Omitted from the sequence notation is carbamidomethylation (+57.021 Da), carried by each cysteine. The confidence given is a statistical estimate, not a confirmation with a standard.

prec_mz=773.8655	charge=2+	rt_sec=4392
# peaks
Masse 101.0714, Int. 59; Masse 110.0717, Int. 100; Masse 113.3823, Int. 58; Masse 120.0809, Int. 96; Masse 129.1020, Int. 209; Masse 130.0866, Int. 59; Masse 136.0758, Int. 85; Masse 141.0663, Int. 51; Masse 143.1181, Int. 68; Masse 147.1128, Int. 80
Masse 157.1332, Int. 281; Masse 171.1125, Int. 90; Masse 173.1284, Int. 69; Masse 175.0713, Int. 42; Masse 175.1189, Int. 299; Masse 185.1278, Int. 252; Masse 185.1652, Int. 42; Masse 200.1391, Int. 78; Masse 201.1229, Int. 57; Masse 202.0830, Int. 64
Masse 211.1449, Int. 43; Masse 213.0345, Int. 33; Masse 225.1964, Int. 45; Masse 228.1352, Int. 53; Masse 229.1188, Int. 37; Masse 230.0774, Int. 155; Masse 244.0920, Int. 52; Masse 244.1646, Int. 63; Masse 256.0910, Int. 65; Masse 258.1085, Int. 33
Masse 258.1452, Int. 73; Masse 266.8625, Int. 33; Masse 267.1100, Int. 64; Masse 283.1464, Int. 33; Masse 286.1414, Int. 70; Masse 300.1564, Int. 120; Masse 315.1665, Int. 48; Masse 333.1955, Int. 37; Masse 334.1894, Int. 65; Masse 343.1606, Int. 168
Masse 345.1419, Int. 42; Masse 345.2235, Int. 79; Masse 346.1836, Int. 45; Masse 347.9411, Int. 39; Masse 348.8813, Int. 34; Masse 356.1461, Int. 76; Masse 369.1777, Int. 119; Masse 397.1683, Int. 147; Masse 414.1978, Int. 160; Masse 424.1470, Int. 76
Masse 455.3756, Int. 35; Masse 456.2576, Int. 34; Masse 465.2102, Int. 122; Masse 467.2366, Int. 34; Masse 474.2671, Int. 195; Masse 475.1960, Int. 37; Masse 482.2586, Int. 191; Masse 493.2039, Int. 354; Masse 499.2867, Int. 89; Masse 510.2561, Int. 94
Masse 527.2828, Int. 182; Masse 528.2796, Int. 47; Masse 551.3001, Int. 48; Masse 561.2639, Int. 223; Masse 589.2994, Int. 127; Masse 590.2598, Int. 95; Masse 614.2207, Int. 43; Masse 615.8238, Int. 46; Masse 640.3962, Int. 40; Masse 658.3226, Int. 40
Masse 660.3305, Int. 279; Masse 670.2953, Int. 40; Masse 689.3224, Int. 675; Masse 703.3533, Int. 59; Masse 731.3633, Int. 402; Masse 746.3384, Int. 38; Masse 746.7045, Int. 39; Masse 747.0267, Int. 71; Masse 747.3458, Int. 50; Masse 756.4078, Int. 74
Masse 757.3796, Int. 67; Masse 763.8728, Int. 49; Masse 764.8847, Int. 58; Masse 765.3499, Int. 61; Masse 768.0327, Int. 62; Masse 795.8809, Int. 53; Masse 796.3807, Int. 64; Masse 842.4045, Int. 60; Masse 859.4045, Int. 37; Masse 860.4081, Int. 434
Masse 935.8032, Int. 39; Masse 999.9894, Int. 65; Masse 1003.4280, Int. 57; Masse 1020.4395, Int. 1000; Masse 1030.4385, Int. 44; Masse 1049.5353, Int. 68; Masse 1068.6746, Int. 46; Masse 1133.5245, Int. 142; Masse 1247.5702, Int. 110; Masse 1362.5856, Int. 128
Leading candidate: ALDNLCEAADEAVR (firm, 99%)
Molecular formula: C62H103N19O25S
Intensity explained: 51%
Backbone bonds with an ion: 11 of 13
Source protein: glutamate synthase (ferredoxin) (AXG93_3217s1470, A0A176VWF3)
Measured neutral mass: 1545.716 Da
Order taken from the database: A1-L2, A12-V13
Fragment ions:
- y1, 175.1189
- y3, 345.2235
- y4, 474.2671
- y5, 589.2994
- y6, 660.3305
- y7, 731.3633
- y8, 860.4081
- y9, 1020.4395
- y10, 1133.5245
- y11, 1247.5702
- y12, 1362.5856
- b2, 185.1278
- b3, 300.1564
- b4, 414.1978
- b5, 527.2828
- y4-H2O, 456.2576
- y8-H2O, 842.4045
- b4-NH3, 397.1683
- b5-NH3, 510.2561
- a2, 157.1332
- a5, 499.2867
- p-NH3²⁺, 765.3499
- int AV-CO, 143.1181
- int AV, 171.1125
- int NL-CO, 200.1391
- int LD-CO, 201.1229
- int DN-CO, 202.0830
- int NL, 228.1352
- int LD, 229.1188
- int DN, 230.0774
- int AAD, 258.1085
- int LDN, 343.1606

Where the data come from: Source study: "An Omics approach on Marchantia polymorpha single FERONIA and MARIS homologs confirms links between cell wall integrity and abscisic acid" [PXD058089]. Source species: Marchantia polymorpha. Experimental condition: run type: fraction series; material: thallus with rhizoids; pooled conditions: Tak-1, Tak-2, Mpfer-1, Mpmri-1; extract: strong cation exchange fractionation; fraction: SCX fraction 6. The digesting enzyme was trypsin. MS/MS on Q Exactive Plus, fragmentation by HCD.